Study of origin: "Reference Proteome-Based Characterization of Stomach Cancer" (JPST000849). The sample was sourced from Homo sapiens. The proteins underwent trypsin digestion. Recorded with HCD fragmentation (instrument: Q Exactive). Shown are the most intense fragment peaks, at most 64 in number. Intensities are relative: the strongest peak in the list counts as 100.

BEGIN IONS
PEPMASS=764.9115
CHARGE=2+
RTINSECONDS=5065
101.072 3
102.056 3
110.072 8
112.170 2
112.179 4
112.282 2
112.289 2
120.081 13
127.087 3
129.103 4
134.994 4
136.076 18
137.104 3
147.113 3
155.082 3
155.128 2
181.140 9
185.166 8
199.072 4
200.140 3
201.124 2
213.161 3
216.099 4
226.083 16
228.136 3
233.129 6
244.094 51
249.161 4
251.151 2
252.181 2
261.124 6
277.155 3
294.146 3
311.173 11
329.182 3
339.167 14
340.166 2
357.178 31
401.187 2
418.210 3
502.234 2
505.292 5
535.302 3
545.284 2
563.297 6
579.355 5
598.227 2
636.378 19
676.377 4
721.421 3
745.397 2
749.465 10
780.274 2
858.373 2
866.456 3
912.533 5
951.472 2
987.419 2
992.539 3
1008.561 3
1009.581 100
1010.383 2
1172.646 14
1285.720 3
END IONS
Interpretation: ENLYPYLGPSTLR[Label:13C(6)]
Probability: 0.99
Calculated mass: 1527.8029 Da
Error: +3.6 ppm
Bond coverage: 8 of 12
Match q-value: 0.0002
Source protein: Vacuolar protein sorting-associated protein 45 (VPS45, Q9NRW7)
Protein positions: 484-496
Taxon: Homo sapiens
Ions assigned: {"a1": 102.056, "internal GP-CO": 127.087, "imm(Y)": 136.076, "internal GP": 155.082, "y1": 181.140, "internal NL-CO": 200.140, "a2": 216.099, "b2-H2O": 226.083, "internal NL": 228.136, "internal YP-CO": 233.129, "b2": 244.094, "internal LY-CO": 249.161, "internal YP": 261.124, "internal LY": 277.155, "a3": 329.182, "b3-H2O": 339.167, "b3": 357.178, "b4-H2O": 502.234, "y9++": 505.292, "y5": 579.355, "y6": 636.378, "y7": 749.465, "y8": 912.533, "y9": 1009.581, "y10": 1172.646, "y11": 1285.720}